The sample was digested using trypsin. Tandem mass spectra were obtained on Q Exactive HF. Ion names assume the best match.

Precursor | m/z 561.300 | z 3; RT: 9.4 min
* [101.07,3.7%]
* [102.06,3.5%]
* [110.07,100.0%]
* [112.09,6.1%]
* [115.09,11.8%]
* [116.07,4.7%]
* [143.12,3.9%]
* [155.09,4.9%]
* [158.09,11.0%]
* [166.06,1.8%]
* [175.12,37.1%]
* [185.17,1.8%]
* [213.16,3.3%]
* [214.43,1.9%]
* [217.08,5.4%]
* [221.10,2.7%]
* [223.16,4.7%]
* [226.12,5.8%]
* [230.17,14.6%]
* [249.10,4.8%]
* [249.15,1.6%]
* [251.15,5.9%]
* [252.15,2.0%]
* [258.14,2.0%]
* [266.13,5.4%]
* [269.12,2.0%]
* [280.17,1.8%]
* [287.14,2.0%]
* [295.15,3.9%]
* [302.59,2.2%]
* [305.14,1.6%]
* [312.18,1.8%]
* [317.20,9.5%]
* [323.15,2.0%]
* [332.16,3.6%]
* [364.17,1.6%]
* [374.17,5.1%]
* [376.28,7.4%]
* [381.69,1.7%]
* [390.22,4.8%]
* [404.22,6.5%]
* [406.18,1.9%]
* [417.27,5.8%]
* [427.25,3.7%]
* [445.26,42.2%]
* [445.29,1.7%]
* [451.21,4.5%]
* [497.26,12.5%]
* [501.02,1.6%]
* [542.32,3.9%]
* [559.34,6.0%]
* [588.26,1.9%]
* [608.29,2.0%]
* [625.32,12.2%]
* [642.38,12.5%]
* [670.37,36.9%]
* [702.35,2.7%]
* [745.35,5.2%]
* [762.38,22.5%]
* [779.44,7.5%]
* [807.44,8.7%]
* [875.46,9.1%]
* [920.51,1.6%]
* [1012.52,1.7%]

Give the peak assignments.
101.07	Q immonium
110.07	H immonium
112.09	R-NH3 immonium
158.09	y1-NH3
175.12	y1
223.16	internal-HL-CO
226.12	internal-QP
230.17	tag ion
251.15	internal-HL
266.13	internal-QH
295.15	y2-NH3
312.18	y2
317.20	b1
323.15	internal-HQG
381.69	y6(2+)
404.22	b5(2+)
417.27	a2
427.25	b2-H2O
445.26	b2
451.21	internal-HQGQ
497.26	y4
542.32	b3
608.29	y5-NH3
625.32	y5
642.38	a4
670.37	b4
745.35	y6-NH3
762.38	y6
779.44	a5
807.44	b5
875.46	y7
920.51	b6
1012.52	y8

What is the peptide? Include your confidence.
[TMT6plex]-SQPQHLHQGQHR
Confidence: 99%

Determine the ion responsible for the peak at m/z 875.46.
That peak, m/z 875.46, is y7: the last 7 residues (LHQGQHR), charge 1+.

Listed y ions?
y1, y2, y4, y5, y6, y7 and y8.

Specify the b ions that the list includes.
b1, b2, b3, b4, b5 and b6.

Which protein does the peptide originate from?
Tudor domain-containing protein 3 (Tdrd3, Q91W18), residues 384 to 395.